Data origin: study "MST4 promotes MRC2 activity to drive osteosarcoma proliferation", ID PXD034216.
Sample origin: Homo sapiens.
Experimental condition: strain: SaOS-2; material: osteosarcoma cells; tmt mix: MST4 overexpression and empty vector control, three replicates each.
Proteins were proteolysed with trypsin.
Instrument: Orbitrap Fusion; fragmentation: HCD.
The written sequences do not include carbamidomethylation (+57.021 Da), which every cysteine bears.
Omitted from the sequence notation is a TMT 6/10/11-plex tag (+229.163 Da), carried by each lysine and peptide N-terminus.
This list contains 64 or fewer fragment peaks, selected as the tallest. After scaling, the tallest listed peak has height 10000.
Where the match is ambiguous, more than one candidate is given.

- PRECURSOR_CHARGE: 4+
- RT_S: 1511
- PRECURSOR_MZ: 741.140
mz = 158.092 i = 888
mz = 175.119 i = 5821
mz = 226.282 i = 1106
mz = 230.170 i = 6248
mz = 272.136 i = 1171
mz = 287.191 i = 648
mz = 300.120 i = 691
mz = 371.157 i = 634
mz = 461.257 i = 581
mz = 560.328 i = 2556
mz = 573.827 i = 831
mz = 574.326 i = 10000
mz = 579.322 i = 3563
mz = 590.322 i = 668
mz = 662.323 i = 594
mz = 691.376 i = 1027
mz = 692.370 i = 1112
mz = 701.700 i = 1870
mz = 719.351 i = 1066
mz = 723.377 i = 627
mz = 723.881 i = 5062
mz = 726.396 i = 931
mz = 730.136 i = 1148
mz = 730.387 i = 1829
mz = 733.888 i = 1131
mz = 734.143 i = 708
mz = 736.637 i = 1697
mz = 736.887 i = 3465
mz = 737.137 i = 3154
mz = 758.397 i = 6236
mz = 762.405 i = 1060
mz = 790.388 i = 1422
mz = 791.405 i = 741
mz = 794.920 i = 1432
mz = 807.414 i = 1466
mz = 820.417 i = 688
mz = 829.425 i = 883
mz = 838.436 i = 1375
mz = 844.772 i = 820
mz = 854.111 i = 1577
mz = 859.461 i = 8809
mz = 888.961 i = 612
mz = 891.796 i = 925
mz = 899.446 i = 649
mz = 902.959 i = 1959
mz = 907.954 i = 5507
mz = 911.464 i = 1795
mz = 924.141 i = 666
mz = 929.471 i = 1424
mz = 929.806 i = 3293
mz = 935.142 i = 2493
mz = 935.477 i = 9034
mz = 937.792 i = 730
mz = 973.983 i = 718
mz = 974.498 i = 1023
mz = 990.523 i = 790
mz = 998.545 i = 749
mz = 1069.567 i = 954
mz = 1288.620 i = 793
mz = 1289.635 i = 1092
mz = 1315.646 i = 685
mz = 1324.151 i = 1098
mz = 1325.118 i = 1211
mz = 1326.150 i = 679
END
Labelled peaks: {"158.092": "y1-NH3+", "175.119": "y1+", "230.170": "intact tag", "272.136": "y2-NH3+", "287.191": "b1+", "300.120": "int. PSD", "371.157": "int. PSDA", "461.257": "b3+", "574.326": "b9++", "579.322": "y11++", "590.322": "y5+", "662.323": "b6+", "691.376": "y6+", "701.700": "b19+++", "719.351": "b7+", "723.881": "b12++", "736.637": "precursor-H2O++++", "736.887": "precursor-NH3++++", "737.137": "precursor-NH3++++ M+1", "758.397": "y15++", "762.405": "y7+", "790.388": "b8+", "791.405": "b22+++", "794.920": "b14++", "820.417": "b23+++", "829.425": "b15-H2O++", "838.436": "b15++", "854.111": "b24+++", "859.461": "y8+", "891.796": "b25+++", "899.446": "y18-NH3++", "902.959": "b16++", "907.954": "y18++", "929.471": "b17-H2O++", "929.806": "b26+++", "973.983": "b18++", "998.545": "y9-NH3+", "1069.567": "y10-NH3+"}
Candidate: GSSGGSGAKPSDAASEAARPATSTLNR 0.99
Modified residues: only the fixed ones | Calculated mass: 2960.5317 Da | Share of listed intensity explained: 71% | Backbone bonds with an ion: 19 of 26 | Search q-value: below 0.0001 | Protein: Eukaryotic translation initiation factor 4 gamma 1 (EIF4G1, Q04637) | Residues: 1096-1122 | Species: Homo sapiens | Observed mass: 2960.531 Da | Residues the ladder does not order: G4-S6, P10-D12